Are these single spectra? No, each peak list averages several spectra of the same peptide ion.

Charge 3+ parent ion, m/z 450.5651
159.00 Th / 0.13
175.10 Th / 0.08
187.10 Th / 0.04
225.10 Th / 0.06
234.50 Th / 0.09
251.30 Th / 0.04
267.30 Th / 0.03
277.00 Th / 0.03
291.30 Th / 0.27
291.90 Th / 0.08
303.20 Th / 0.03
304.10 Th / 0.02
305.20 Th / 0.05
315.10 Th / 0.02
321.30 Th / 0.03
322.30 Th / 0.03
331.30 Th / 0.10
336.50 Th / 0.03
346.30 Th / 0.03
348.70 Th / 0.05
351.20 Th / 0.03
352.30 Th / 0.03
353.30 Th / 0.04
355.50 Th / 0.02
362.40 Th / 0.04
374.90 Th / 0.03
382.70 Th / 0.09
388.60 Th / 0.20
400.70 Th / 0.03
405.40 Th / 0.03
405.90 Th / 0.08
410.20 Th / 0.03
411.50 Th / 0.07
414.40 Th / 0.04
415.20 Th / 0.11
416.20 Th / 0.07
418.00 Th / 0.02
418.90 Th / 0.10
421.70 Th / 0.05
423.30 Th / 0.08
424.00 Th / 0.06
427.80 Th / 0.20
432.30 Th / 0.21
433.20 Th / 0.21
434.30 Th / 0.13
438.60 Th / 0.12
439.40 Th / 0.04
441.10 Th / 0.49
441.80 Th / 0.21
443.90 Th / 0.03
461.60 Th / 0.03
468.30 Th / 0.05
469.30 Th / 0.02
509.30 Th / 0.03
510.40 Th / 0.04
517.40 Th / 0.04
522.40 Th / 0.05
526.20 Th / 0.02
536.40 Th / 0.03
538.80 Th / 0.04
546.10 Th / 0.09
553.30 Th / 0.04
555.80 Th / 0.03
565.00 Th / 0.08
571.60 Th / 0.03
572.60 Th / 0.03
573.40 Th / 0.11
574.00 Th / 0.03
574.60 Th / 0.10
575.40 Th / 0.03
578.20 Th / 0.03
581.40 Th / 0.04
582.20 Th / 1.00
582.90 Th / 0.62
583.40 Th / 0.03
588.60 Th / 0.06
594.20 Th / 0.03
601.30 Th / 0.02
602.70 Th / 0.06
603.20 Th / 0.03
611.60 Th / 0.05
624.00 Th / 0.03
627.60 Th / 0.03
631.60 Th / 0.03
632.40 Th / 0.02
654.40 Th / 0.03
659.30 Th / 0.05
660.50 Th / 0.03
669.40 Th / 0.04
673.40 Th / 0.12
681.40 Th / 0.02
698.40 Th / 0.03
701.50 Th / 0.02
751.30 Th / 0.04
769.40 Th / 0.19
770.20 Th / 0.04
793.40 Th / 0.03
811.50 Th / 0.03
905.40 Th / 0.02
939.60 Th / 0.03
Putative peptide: SVSHQDDIHALK 99%
Modifications: none
Calculated mass: 1348.6735 Da
Intensity explained: 32%
Bond coverage: 8 of 11
Species: Schizosaccharomyces pombe
Order not shown by the fragments: S1-V2, S3-H4, L11-K12
Fragment annotation: 159.00: a2; 187.10: b2; 291.30: y5++; 331.30: y3; 388.60: y10+++; 441.80: b8++; 468.30: y4; 546.10: b10++; 573.40: y10-H2O++; 581.40: y5; 582.20: y10++; 654.40: b6; 769.40: b7; 811.50: y7; 939.60: y8

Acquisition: Species of origin: Schizosaccharomyces pombe. Peptide fragmentation: CID. Fragment tolerance: 0.5 m/z.